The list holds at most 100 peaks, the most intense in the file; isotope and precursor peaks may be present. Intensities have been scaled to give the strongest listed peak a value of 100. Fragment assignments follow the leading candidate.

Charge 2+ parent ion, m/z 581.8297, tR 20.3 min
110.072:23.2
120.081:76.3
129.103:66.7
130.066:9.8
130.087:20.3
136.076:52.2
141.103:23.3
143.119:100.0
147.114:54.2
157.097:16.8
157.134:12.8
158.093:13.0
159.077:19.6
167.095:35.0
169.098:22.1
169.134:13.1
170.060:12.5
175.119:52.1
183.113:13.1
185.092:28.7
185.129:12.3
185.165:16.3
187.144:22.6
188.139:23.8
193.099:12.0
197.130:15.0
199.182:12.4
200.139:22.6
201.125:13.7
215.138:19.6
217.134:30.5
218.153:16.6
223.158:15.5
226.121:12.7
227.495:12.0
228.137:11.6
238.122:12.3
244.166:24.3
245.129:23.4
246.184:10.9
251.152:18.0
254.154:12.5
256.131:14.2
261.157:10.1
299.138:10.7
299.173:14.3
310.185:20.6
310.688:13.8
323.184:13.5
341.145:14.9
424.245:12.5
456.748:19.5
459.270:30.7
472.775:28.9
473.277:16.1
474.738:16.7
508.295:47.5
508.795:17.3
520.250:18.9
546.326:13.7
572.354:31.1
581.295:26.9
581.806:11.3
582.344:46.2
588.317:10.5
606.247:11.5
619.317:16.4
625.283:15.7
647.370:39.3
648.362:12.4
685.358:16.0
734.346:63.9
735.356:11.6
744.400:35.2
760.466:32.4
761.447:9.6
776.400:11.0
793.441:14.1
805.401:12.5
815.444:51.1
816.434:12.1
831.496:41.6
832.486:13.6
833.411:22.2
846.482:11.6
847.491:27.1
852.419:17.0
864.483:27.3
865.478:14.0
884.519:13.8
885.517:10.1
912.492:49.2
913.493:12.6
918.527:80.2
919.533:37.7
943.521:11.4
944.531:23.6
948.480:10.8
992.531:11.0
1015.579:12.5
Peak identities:
mz,ion
129.103,y1-H2O
130.087,y1-NH3
136.076,imm Y
143.119,a1
147.114,y1
246.184,y2
299.173,b2
793.441,y7
846.482,y8-H2O
864.483,y8
992.531,y9
Rank 1: (+57.02)-LQAYAELAVK [likely]

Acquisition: For digestion, trypsin was used. Which instrument and fragmentation? Q Exactive HF and HCD.